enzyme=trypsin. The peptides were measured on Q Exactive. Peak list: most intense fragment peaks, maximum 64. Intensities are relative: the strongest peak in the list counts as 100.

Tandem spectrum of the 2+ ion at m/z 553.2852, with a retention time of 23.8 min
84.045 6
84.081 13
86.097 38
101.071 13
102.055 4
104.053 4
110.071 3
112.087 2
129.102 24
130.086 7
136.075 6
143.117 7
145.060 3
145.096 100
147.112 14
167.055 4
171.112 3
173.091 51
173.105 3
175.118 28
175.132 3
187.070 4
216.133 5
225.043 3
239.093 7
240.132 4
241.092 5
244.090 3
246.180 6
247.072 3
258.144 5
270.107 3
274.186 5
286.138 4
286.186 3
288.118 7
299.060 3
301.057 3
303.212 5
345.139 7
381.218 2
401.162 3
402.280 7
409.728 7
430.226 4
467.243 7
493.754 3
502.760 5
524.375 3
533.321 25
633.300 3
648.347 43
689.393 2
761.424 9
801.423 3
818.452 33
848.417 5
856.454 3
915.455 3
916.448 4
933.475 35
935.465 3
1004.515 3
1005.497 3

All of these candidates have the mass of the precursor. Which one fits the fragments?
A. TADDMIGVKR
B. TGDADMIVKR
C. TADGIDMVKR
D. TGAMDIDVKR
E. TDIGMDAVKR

The answer is C.

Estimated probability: 0.99
What each peak is: {"a2": 145.096, "b2": 173.091, "y5": 648.347, "imm. L/I": 86.097, "y8": 933.475, "y7": 818.452, "y1": 175.118, "y4": 533.321, "imm. K-NH3": 84.081, "y6": 761.424, "y8²⁺": 467.243, "b4": 345.139, "y7²⁺": 409.728, "b3": 288.118, "int. GI-CO": 143.117, "y3": 402.280, "y2": 303.212, "y9²⁺": 502.760, "imm. M": 104.053, "y8-NH3": 916.448, "int. AD": 187.070, "int. DGI": 286.138, "y2-NH3": 286.186, "int. GI": 171.112, "int. DGID": 401.162, "b3-H2O": 270.107, "int. ADG": 244.090, "y7-NH3": 801.423, "y9": 1004.515, "y9-H2O²⁺": 493.754, "int. DM": 247.072, "y6²⁺": 381.218, "imm. R-NH3": 112.087}